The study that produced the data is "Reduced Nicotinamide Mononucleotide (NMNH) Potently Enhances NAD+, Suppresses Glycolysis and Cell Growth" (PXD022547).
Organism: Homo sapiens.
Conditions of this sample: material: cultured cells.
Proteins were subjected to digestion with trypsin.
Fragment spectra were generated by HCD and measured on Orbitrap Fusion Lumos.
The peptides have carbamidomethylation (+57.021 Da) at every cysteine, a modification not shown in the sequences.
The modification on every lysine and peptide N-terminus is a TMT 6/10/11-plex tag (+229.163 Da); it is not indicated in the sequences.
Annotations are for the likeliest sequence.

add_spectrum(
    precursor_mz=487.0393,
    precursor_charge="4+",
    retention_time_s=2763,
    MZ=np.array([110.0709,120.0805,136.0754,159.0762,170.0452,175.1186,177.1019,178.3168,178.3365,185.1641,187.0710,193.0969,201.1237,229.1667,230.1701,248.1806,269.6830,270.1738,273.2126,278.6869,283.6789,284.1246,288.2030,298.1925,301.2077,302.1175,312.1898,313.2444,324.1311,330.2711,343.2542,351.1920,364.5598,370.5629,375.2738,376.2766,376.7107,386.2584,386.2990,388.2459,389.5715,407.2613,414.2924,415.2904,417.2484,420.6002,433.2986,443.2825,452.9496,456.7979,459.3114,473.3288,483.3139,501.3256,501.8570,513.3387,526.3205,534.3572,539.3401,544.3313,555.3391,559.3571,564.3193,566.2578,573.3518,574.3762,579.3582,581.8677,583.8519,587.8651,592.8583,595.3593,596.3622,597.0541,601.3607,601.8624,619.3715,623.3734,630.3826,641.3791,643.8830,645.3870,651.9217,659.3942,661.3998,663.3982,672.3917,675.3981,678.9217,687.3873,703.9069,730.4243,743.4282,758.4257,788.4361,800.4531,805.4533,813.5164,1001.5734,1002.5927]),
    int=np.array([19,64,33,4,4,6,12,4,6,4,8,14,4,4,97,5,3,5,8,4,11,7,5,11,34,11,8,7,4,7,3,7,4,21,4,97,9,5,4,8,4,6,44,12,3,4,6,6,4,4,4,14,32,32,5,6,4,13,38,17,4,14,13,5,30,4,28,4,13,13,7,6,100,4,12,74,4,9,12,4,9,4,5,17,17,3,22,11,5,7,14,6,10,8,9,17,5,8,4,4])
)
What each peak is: 376.2766 -> y1; 539.3401 -> y2; 270.1738 -> y2^2+; 596.3622 -> y3; 743.4282 -> y4; 800.4531 -> y5; 579.3582 -> y6^2+; 643.8830 -> y7^2+; 672.3917 -> y8^2+; 301.2077 -> b1; 414.2924 -> b2; 501.3256 -> b3; 659.3942 -> b5; 788.4361 -> b6; 573.3518 -> b7^2+; 601.8624 -> b8^2+; 675.3981 -> b9^2+; 703.9069 -> b10^2+; 483.3139 -> b3-H2O; 641.3791 -> b5-H2O; 592.8583 -> b8-H2O^2+; 273.2126 -> a1; 386.2990 -> a2; 473.3288 -> a3; 159.0762 -> internal TG; 187.0710 -> internal GE; 201.1237 -> internal LS; 415.2904 -> internal KG; 526.3205 -> internal GEK-H2O; 544.3313 -> internal GEK; 120.0805 -> immonium F; 136.0754 -> immonium Y; 230.1701 -> whole tag
First choice: ALSTGEKGFGYK (secure, 99%)
Chemical formula: C81[13C]12H148N17[15N]3O24
Monoisotopic mass: 1944.1289 Da
Matched intensity: 65%
Backbone bonds with an ion: 11 of 11
From protein: Peptidyl-prolyl cis-trans isomerase A (PPIA, P62937)
Taxon: Homo sapiens
Neutral mass: 1944.128 Da
Probably mixed in: ITADGAHFELR (3+), giving 175.1186 -> y1; 288.2030 -> y2; 417.2484 -> y3; 564.3193 -> y4; 687.3873 -> b5; 758.4257 -> b6